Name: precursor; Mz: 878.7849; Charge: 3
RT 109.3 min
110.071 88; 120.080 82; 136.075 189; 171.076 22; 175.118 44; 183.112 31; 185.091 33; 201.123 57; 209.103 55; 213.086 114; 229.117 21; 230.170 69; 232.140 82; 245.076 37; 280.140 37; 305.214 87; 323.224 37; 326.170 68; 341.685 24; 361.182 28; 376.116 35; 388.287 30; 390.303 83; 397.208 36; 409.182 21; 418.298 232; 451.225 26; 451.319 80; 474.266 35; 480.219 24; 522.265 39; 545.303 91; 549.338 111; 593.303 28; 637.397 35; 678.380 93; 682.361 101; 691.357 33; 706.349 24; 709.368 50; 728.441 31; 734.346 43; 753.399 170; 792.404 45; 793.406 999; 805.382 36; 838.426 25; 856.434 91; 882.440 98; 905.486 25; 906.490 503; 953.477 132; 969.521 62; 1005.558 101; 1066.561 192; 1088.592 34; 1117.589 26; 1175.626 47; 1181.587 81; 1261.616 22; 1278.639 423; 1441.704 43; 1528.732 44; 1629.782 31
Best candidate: (tmtpro)-IMEDLVTSYPDLAEAHALEGR
P(correct): 99%
Also possible: -
Mods: a TMTpro tag on the N-terminus
Theoretical neutral mass: 2633.3332 Da
Precursor mass error: -0.1 ppm
Matched intensity: 83%
Bond coverage: 20 of 20
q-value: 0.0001
Measured neutral mass: 2633.333 Da
Order not shown by the fragments: none
Fragment matches: 110.07 is Imm-H, 136.08 is Imm-Y, 175.12 is y(1), 183.11 is internal VT-H2O, 185.09 is internal PD-CO, 201.12 is internal VT, 209.10 is internal AH, 213.09 is internal PD, 229.12 is internal DL, 232.14 is y(2), 245.08 is internal ED, 280.14 is internal AHA, 305.21 is intact tag, 326.17 is internal PDL, 341.69 is y(6)++, 361.18 is y(3), 376.12 is internal MED, 390.30 is a(1), 397.21 is internal PDLA, 409.18 is internal AEAH, 418.30 is b(1), 474.27 is y(4), 545.30 is y(5), 549.34 is b(2), 678.38 is b(3), 682.36 is y(6), 753.40 is y(7), 793.41 is b(4), 882.44 is y(8), 906.49 is b(5), 953.48 is y(9), 1005.56 is b(6), 1066.56 is y(10), 1088.59 is b(7)-H2O, 1175.63 is b(8)-H2O, 1181.59 is y(11), 1261.62 is y(12)-NH3, 1278.64 is y(12), 1441.70 is y(13), 1528.73 is y(14), 1629.78 is y(15)

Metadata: The sample analysed here came from Mus musculus. Recorded for this sample: material: chondrocytes; extract: total protein (unenriched); fraction: 10. Protein cleavage by trypsin. MS instrument: Orbitrap Fusion Lumos.